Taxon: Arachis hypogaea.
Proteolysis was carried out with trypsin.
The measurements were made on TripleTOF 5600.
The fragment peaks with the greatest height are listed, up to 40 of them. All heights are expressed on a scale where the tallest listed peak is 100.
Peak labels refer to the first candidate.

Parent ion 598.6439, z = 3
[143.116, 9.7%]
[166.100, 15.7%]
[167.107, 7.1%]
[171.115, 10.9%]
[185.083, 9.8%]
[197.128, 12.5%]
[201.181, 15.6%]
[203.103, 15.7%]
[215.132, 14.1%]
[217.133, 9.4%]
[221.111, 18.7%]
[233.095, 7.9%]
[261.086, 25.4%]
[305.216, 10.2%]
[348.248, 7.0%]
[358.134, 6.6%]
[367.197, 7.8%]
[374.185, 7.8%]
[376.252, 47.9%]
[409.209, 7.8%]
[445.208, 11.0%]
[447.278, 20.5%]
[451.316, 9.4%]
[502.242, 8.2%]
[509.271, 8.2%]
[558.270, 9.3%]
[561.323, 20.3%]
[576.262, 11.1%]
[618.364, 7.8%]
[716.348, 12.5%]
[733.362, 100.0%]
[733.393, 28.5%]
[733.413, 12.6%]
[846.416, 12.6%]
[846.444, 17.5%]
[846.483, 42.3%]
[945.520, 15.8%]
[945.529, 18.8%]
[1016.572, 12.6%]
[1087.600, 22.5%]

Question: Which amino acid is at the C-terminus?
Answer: Threonine (T).

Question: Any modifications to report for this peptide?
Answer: Yes. Modification(s): an iTRAQ 8-plex tag on the N-terminus.

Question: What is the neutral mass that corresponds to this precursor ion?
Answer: First m/z − 1.00728, then × 3: 1792.910 Da.

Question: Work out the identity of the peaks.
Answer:
mz,ion
203.103,y2-18
221.111,y2
305.216,intact tag
348.248,a1
358.134,int(ANGD)
376.252,b1
445.208,int(AIME)
447.278,b2
561.323,b3
576.262,y5-18
618.364,b4
716.348,b5-17
733.393,b5
846.444,b6
945.529,b7
1016.572,b8
1087.600,b9

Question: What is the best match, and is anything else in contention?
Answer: [+304.2054]-AANGDIVAAIMELTT 99%